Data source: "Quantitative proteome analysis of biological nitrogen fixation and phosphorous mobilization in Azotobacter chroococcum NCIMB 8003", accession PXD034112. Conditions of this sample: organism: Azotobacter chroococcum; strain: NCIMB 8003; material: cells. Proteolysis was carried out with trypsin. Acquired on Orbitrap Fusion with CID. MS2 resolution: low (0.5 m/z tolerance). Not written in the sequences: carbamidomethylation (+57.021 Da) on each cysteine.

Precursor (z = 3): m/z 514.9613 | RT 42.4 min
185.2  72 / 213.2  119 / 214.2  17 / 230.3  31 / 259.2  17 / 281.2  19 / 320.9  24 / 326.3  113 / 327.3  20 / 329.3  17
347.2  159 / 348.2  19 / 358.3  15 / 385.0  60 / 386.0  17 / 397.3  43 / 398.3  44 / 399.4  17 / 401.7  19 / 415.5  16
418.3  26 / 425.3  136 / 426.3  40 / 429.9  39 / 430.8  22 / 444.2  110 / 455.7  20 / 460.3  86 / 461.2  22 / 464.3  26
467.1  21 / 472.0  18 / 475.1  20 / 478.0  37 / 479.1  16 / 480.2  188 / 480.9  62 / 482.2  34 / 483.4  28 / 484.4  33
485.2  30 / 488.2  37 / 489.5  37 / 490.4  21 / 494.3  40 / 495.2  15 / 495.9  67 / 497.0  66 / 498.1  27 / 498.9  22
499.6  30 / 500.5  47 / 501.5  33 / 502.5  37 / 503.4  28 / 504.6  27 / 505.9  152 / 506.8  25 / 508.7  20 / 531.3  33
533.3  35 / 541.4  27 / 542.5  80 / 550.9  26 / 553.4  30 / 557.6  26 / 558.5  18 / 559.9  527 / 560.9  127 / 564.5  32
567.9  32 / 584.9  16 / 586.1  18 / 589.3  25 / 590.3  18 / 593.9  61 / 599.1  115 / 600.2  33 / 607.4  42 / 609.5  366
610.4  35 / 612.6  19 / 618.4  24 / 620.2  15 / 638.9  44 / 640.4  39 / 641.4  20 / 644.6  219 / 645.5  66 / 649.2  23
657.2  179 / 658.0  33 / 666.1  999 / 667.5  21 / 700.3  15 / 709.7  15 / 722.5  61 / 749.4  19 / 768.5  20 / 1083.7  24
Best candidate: VLLVGAGKESELGDR
ID confidence: confident, 99%
Mods: none | Calculated monoisotopic mass: 1541.8413 Da | Measured neutral mass: 1541.862 Da | Order not shown by the fragments: G7-S10, G13-R15
Fragment assignments: y13++ = 666.1; y11++ = 559.9; y12++ = 609.5; y13-H2O++ or y13-NH3++ = 657.2; y3 = 347.2; b4 or b9-H2O++ = 425.3; b2 = 213.2; b12++ = 599.1; b3 = 326.3; y13+++ = 444.2; y4 = 460.3; a2 = 185.2; y9++ = 495.9; y14++ = 722.5; y10++ = 531.3; b6 = 553.4; b5-H2O = 464.3; y5 = 589.3; b11 = 1083.7; y4 isotope = 461.2